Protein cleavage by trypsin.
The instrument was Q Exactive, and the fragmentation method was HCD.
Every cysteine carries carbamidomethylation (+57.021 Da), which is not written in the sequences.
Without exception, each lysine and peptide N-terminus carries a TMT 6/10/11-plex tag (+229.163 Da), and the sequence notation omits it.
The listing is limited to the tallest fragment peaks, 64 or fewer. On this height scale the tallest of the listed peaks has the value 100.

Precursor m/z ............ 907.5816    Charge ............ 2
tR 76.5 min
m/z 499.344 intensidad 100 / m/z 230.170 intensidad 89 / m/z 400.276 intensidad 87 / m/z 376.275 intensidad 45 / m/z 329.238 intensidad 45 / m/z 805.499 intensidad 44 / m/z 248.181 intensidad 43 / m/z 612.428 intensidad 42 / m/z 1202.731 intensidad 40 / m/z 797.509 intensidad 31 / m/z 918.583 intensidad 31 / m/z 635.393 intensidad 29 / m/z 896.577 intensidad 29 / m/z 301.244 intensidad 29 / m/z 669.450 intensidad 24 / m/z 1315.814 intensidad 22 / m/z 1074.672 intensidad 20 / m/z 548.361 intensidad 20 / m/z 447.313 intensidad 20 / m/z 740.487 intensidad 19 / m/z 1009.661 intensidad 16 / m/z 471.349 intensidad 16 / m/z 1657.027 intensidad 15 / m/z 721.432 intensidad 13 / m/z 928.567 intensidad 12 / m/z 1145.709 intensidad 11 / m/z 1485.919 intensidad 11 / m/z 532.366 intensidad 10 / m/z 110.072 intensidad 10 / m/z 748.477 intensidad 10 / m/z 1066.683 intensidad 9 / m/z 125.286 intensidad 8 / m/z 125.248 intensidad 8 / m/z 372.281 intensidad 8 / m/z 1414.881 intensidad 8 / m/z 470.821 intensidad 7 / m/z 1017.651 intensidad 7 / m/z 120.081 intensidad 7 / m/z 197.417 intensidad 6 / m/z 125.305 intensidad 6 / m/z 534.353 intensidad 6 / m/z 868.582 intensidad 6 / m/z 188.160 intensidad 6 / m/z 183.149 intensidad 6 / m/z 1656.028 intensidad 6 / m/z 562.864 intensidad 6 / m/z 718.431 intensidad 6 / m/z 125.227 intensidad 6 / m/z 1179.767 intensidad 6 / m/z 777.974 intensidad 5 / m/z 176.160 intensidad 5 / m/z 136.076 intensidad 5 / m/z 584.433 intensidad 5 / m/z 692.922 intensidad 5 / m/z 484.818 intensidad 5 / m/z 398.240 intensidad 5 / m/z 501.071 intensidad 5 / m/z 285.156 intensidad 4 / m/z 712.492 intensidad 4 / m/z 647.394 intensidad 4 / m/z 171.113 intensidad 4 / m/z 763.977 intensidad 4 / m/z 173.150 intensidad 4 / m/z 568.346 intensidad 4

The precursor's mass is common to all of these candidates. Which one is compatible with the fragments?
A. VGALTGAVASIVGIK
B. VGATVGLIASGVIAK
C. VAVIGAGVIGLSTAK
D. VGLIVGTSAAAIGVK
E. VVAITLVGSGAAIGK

Answer: C
b and y ions matched in the spectrum: 3 for A, 4 for B, 25 for C, 8 for D and 7 for E.

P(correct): 0.99
Explained peaks: int(AV) 171.11, tag ion 230.17, int(GAGV) 285.16, a1+ 301.24, b1+ 329.24, a2+ 372.28, y1+ 376.28, b2+ 400.28, y2+ 447.31, a3+ 471.35, b3+ 499.34, y3+ 548.36, a4+ 584.43, b4+ 612.43, y4+ 635.39, b5+ 669.45, a6+ 712.49, b6+ 740.49, y5+ 748.48, b7+ 797.51, y6+ 805.50, a8+ 868.58, b8+ 896.58, y7+ 918.58, b9+ 1009.66, y8+ 1017.65, b10+ 1066.68, y9+ 1074.67, y10+ 1145.71, b11+ 1179.77, y11+ 1202.73, y12+ 1315.81, y13+ 1414.88, y14+ 1485.92